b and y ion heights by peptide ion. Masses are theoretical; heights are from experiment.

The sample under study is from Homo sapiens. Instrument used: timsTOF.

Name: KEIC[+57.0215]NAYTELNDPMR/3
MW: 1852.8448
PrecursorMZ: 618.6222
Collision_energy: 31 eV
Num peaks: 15
403.212 53 y3
488.232 61 y8(2+)
490.729 5 b8(2+)
518.239 35 y4
531.260 30 b4
632.282 100 y5
645.302 61 b5
716.340 39 b6
745.366 33 y6
874.409 56 y7
879.403 39 b7
975.456 31 y8
980.451 43 b8
1109.493 6 b9
1222.577 46 b10

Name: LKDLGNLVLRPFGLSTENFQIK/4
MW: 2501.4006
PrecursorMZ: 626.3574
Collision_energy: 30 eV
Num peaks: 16
357.213 15 b3
377.727 33 b7(2+)
483.748 69 y8(2+)
535.324 60 y4
641.362 36 b6
649.367 58 y5
712.425 62 b13(2+)
754.446 46 b7
768.912 33 y13(2+)
768.967 56 b14(2+)
778.409 38 y6
825.454 100 y14(2+)
853.514 30 b8
874.988 83 y15(2+)
879.457 45 y7
966.489 39 y8

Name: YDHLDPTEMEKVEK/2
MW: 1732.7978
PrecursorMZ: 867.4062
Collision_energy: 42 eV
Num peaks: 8
375.224 57 y3
416.156 73 b3
632.361 66 y5
644.267 100 b5
763.402 60 y6
842.368 57 b7
993.492 45 y8
1090.545 100 y9

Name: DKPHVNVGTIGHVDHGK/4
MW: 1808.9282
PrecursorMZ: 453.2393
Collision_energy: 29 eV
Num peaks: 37
239.624 20 b4(2+)
244.129 9 b2
289.158 12 b5(2+)
341.182 12 b3
341.193 47 y3
346.180 21 b6(2+)
346.677 21 y6(2+)
375.188 31 y7(2+)
395.714 25 b7(2+)
424.225 10 b8(2+)
431.730 18 y8(2+)
456.220 50 y4
474.749 11 b9(2+)
478.241 97 b4
482.254 20 y9(2+)
510.765 23 y10(2+)
531.291 7 b10(2+)
555.289 43 y5
560.299 10 y11(2+)
577.309 25 b5
617.320 6 y12(2+)
628.331 5 b12(2+)
666.855 8 y13(2+)
691.352 17 b6
692.347 36 y6
735.378 16 b14(2+)
735.384 10 y14(2+)
749.369 100 y7
790.421 8 b7
847.442 6 b8
862.453 18 y8
948.490 11 b9
963.501 9 y9
1020.522 20 y10
1118.595 8 b11
1119.591 8 y11
1233.633 4 y12